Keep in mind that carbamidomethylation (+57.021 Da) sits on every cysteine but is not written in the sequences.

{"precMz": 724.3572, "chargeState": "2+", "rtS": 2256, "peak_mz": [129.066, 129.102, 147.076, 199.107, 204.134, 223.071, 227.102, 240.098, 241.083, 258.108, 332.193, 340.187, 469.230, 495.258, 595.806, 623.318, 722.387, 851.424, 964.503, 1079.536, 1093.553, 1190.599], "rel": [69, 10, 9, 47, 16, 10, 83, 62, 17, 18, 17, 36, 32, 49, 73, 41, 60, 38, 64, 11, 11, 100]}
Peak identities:
204.134 y2
332.193 y3
495.258 y4
623.318 y5
722.387 y6
851.424 y7
964.503 y8
1093.553 y9
1190.599 y10
595.806 y10++
258.108 b2
129.102 y1-H2O
240.098 b2-H2O
241.083 b2-NH3
199.107 internal PE-CO
227.102 internal PE
340.187 internal PEL
469.230 internal PELE
Assignment: EQPELEVQYQGK
Probability correct: 99%
Formula: C63H98N16O23; Calculated monoisotopic mass: 1446.6991 Da; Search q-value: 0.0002; Precursor neutral mass: 1446.700 Da

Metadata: Sampled organism(s): Canis lupus familiaris. The study asks whether polarized epithelial cells release distinct types of small extracellular vesicles from their apical and basolateral sides. Small extracellular vesicles were isolated from the conditioned media of polarized MDCK cells grown on culture inserts and analysed by shotgun proteomics. Experimental condition: strain: MDCK; material: small extracellular vesicles (100,000 g pellet) from conditioned medium; medium: culture medium without fetal bovine serum. Digest: trypsin. Data acquired on Q Exactive.